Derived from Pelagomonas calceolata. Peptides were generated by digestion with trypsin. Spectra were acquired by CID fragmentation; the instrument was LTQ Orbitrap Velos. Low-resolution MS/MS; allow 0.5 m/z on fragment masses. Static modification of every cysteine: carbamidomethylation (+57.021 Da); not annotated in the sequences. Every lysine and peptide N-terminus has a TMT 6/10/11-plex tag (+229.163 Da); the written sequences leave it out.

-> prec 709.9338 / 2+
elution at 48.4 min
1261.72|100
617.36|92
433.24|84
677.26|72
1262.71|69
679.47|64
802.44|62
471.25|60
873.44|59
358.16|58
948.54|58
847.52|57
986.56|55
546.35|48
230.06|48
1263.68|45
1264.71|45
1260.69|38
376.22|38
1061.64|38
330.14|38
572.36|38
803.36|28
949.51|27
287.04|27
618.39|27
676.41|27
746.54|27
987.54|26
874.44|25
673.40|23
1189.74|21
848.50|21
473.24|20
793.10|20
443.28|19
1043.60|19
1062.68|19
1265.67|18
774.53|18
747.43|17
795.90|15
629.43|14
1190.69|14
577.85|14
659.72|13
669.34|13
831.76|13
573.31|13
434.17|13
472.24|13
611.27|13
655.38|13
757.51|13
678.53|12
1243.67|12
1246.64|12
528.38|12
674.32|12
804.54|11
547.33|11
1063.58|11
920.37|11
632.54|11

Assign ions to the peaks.
* 617.36 = y4
* 433.24 = y2
* 802.44 = b6
* 471.25 = b3
* 873.44 = b7
* 358.16 = b2
* 948.54 = y7
* 847.52 = y6
* 986.56 = b8
* 546.35 = y3
* 376.22 = y1
* 1061.64 = y8
* 330.14 = a2
* 572.36 = b4
* 803.36 = b6 M+1
* 949.51 = y7 M+1
* 287.04 = b1
* 618.39 = y4 M+1
* 746.54 = y5
* 987.54 = b8 M+1
* 874.44 = b7 M+1
* 673.40 = b5
* 848.50 = y6 M+1
* 443.28 = a3
* 1043.60 = b9
* 1062.68 = y8 M+1
* 573.31 = b4 M+1
* 434.17 = y2 M+1
* 472.24 = b3 M+1
* 655.38 = b5-H2O
* 528.38 = y3-H2O
* 674.32 = b5 M+1
* 547.33 = y3 M+1

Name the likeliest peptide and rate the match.
GALTTEALGK (confident, 99%)